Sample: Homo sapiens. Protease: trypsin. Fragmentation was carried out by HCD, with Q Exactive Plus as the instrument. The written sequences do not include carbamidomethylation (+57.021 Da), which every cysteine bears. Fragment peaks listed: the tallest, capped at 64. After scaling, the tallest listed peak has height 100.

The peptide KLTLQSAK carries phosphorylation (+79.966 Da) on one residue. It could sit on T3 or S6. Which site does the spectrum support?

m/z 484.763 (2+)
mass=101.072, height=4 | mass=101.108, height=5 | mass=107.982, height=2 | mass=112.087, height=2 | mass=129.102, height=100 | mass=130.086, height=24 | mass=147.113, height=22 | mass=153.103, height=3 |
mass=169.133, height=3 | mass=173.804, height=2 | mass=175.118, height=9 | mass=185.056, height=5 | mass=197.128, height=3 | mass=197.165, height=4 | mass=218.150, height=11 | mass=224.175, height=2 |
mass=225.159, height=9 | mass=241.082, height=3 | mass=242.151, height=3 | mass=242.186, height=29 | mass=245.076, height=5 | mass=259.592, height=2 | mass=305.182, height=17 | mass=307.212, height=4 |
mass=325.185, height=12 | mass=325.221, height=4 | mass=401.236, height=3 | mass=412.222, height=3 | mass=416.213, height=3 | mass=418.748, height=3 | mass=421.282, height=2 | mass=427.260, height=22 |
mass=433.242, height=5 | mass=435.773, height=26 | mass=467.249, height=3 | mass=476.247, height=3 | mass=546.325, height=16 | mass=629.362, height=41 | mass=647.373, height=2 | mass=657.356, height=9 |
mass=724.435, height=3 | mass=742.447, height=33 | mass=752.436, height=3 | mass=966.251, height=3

The modified residue is T3: KLT(+79.97)LQSAK. Localization to T3 is in line with y3 at 305.182, y4 at 433.242 and y5 at 546.325; localization to S6 is not.

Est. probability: 99%
Peak identities: y1-H2O (129.102) | y6-H3PO4 (629.362) | y7-H3PO4 (742.447) | b2 (242.186) | precursor-H3PO4^2+ (435.773) | y1-NH3 (130.086) | y1 (147.113) | y3 (305.182) | y5 (546.325) | y2 (218.150) | b2-NH3 (225.159) | y4 (433.242) | a1 (101.108) | b3-H3PO4 (325.221) | imm(Q) (101.072) | b7-H3PO4 (724.435) | y4-NH3 (416.213) | int. LQ (242.151) | precursor-NH3^2+ (476.247) | b2-H2O (224.175)